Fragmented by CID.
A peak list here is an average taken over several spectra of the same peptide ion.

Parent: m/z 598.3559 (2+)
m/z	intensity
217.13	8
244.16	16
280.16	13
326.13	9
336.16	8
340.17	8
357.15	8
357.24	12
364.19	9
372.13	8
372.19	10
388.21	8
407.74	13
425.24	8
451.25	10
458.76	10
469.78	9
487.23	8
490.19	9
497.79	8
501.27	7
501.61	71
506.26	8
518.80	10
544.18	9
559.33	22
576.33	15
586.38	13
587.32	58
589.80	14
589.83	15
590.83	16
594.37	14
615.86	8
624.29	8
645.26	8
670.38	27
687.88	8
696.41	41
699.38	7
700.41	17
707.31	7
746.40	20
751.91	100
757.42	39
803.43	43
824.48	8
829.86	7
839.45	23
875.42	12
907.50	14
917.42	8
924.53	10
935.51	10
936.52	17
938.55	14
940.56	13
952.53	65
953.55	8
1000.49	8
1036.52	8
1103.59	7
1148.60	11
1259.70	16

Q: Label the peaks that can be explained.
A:
- y2 +PK, 244.16
- y3 +L, 357.24
- y8, 938.55
- y8^2, 469.78
- b8, 839.45
- b9 +L, 952.53
- b9-NH3, 935.51
- a9, 924.53
- precursor-NH3^2, 589.83
- b9 isotope, 953.55

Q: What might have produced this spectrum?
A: TGVNKPELLPK 99%

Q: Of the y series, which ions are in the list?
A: y2, y3 and y8.

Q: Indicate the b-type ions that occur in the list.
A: b8 and b9.

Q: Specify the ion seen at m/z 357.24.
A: The peak at m/z 357.24 is assigned to y3, which represents the last 3 residues (LPK), charge 1+.